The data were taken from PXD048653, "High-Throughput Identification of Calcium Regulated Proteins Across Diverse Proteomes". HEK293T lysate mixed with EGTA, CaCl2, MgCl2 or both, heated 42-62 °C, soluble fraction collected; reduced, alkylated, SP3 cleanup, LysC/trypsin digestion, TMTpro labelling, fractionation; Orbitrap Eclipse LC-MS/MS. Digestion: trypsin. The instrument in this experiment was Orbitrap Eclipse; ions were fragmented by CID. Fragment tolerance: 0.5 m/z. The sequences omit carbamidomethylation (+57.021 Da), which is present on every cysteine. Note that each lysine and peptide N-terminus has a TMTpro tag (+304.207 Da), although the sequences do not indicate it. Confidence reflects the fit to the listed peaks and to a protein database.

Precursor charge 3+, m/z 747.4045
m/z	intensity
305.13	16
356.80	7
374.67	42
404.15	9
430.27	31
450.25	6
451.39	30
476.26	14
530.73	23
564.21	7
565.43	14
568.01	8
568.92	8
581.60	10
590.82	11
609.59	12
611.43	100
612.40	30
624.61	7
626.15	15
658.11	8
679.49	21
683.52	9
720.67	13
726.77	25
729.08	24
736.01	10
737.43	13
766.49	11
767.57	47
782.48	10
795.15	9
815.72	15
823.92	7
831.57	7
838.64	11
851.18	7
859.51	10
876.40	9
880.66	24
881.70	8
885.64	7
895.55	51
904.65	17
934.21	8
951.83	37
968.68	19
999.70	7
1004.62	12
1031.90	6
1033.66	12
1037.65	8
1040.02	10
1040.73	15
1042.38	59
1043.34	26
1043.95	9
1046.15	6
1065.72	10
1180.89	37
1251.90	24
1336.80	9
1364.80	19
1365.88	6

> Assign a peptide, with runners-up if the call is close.
FISDIANDALQHCK (0.99)

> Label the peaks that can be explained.
611.43 y2 | 767.57 b4 | 951.83 b6 | 1180.89 b8 | 612.40 y2 isotope | 451.39 y1 | 880.66 b5 | 1251.90 b9 | 530.73 y11+++ or y6++ | 1364.80 b10 | 815.72 b12++ | 565.43 b2 | 737.43 y10++ | 590.82 b8++ | 838.64 y12++ | 859.51 y4-NH3 | 1065.72 b7 | 795.15 y11++ | 876.40 y4 | 881.70 b5 isotope | 624.61 a3 | 1365.88 b10 isotope

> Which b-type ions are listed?
b2, b4, b5, b6, b7, b8, b9, b10 and b12.